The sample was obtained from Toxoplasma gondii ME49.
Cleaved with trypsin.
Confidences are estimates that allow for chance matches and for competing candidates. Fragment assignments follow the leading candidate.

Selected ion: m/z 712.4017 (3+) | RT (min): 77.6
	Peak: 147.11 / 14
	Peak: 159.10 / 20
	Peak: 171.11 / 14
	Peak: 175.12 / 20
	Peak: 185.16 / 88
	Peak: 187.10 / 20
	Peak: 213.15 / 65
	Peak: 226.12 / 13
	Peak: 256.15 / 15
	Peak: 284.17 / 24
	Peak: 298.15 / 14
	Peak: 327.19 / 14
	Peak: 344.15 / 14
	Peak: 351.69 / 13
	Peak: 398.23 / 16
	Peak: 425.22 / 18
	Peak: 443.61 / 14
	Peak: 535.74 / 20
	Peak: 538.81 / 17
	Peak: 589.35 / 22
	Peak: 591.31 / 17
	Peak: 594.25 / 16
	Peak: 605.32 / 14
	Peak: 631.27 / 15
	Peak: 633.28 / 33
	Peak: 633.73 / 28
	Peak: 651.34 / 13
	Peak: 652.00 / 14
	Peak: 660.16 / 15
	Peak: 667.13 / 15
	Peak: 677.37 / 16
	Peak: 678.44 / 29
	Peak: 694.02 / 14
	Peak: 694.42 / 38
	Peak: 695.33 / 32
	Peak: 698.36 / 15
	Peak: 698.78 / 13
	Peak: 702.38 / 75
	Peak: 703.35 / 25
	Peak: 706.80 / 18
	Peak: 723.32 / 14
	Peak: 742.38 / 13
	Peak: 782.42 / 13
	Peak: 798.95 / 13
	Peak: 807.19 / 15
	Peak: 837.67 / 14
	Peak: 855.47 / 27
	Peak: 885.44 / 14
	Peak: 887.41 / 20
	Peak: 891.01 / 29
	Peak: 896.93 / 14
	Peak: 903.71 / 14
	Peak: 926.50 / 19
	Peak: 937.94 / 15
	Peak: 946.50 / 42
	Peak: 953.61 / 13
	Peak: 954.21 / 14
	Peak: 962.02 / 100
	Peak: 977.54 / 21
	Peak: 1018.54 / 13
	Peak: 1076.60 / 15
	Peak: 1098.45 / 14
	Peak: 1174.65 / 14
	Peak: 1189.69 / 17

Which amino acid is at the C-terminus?
R, arginine.

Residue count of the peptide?
20 residues long.

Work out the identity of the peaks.
y18++ at 962.02 | y6 at 702.38 | y8 at 946.50 | y15++ at 855.47 | y1 at 175.12 | y17++ at 926.50 | y7++ at 425.22 | b11++ at 538.81 | b12 at 1189.69 | b11 at 1076.60 | y5 at 605.32 | y6++ at 351.69 | y13++ at 742.38

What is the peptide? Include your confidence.
VLAAALLAHTDLPFPESTLR
Confidence in the match: 0.99

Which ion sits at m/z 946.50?
What appears at m/z 946.50 is y8, namely the last 8 residues (PFPESTLR), charge 1+.

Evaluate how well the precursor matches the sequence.
The deviation from the calculated m/z of 712.4002 is +2.2 ppm.

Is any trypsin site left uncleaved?
It has none.